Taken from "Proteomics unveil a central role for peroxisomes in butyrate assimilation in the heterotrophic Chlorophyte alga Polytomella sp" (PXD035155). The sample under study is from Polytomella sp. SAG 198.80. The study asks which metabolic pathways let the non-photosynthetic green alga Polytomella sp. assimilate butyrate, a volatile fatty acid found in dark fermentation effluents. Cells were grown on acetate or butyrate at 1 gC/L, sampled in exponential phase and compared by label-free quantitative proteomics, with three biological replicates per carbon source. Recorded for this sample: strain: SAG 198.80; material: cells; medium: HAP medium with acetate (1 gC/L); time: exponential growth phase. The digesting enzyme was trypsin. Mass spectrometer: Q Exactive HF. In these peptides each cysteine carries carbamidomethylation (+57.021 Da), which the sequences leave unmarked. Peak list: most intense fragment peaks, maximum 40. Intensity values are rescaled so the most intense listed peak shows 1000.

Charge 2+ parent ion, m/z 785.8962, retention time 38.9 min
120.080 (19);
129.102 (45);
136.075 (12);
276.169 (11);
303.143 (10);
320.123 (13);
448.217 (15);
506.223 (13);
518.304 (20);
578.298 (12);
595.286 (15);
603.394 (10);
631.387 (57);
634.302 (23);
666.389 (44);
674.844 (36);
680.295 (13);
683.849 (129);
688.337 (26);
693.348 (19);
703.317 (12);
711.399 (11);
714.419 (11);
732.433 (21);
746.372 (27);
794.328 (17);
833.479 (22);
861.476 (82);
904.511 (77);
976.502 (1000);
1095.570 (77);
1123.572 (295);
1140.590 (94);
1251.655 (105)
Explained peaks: 120.080 (immonium F), 136.075 (immonium Y), 276.169 (internal FK), 303.143 (b2-NH3+), 320.123 (y2+), 448.217 (y3+), 506.223 (internal DFKD), 518.304 (b4+), 595.286 (y4+), 603.394 (a5+), 631.387 (b5+), 674.844 (b11-H2O++), 683.849 (b11++), 714.419 (b6-H2O+), 732.433 (b6+), 833.479 (a7+), 861.476 (b7+), 976.502 (b8+), 1095.570 (a9+), 1123.572 (b9+), 1251.655 (b10+)
First choice: YRVVLTEDFKDW, near certain, 99%
Mods: none
Calculated mass: 1569.7827 Da
Bond coverage: 8 of 11
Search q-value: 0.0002
Neutral mass: 1569.778 Da